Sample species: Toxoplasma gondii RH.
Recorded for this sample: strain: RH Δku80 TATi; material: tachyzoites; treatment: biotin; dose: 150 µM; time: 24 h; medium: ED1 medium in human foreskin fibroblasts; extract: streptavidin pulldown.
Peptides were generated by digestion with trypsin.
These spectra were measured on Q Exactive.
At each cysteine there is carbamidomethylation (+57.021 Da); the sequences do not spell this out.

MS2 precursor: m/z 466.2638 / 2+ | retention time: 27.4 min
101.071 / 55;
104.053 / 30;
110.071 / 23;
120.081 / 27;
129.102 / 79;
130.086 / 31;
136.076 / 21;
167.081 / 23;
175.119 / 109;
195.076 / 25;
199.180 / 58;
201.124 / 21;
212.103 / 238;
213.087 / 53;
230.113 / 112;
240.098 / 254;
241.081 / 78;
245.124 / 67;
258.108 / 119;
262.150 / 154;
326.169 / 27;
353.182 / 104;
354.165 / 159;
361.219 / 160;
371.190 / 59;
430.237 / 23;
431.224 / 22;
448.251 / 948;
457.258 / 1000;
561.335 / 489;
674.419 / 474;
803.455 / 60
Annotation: 101.071 a1; 175.119 y1; 201.124 int. LS; 230.113 a2; 240.098 b2-H2O; 241.081 b2-NH3; 245.124 y2-NH3; 258.108 b2; 262.150 y2; 353.182 b3-H2O; 354.165 b3-NH3; 361.219 y3; 371.190 b3; 430.237 y4-H2O; 431.224 y4-NH3; 448.251 y4; 457.258 precursor-H2O^2; 561.335 y5; 674.419 y6; 803.455 y7
Peptide candidates: {"QELLSVSR": "99%"}
PTMs: none
Elemental formula: C39H70N12O14
Precursor error: -0.4 ppm
Bonds covered: 7 of 7
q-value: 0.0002
Measured neutral mass: 930.513 Da